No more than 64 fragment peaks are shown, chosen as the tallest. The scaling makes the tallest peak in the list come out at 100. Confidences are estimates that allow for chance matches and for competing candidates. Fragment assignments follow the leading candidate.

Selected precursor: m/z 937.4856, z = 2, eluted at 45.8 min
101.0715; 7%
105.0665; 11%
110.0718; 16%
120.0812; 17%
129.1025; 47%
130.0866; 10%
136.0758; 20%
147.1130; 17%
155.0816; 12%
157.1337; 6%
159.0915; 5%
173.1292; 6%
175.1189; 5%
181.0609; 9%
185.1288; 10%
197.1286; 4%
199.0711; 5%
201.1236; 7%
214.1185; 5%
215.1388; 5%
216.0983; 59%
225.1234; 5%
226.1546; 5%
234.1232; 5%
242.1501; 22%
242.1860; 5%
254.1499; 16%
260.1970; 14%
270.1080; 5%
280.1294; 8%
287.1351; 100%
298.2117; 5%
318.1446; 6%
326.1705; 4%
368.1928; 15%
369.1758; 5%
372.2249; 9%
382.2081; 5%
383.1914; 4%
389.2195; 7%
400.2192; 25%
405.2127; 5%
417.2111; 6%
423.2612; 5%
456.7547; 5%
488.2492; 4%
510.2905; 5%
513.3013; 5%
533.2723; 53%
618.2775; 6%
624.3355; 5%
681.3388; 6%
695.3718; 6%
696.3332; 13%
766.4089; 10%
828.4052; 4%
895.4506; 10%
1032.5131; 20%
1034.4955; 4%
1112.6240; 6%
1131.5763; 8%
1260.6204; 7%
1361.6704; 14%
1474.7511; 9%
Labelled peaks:
147.1130: y1
260.1970: y2
423.2612: y3
510.2905: y4
624.3355: y5
695.3718: y6
766.4089: y7
895.4506: y8
1032.5131: y9
1131.5763: y10
1260.6204: y11
1361.6704: y12
681.3388: y12++
1474.7511: y13
216.0983: b2
287.1351: b3
400.2192: b4
513.3013: b5
129.1025: y1-H2O
130.0866: y1-NH3
242.1860: y2-H2O
199.0711: b2-NH3
270.1080: b3-NH3
382.2081: b4-H2O
383.1914: b4-NH3
372.2249: a4
157.1337: AL-CO internal
185.1288: AL internal
197.1286: LT-H2O internal
215.1388: LT internal
298.2117: ALL internal
101.0715: Imm-Q
110.0718: Imm-H
136.0758: Imm-Y
Best match: SQALLTEVHEAANSYLK
Estimated probability: 99%
Modified residues: none
Molecular formula: C82H132N22O28
Theoretical neutral mass: 1872.9581 Da
Error: -0.8 ppm
Explained intensity: 63%
Backbone bonds with an ion: 15 of 16
Source protein: ATP synthase subunit d, mitochondrial (A0A1I8H8U1)
Residues: 107-123
Species: Macrostomum lignano
Measured neutral mass: 1872.957 Da

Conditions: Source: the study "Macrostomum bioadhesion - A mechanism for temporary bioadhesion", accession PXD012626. The sample analysed here came from Macrostomum lignano. The sample: strain: DV1. For digestion, trypsin was used. The mass spectrometer used was Q Exactive, with HCD as the fragmentation method.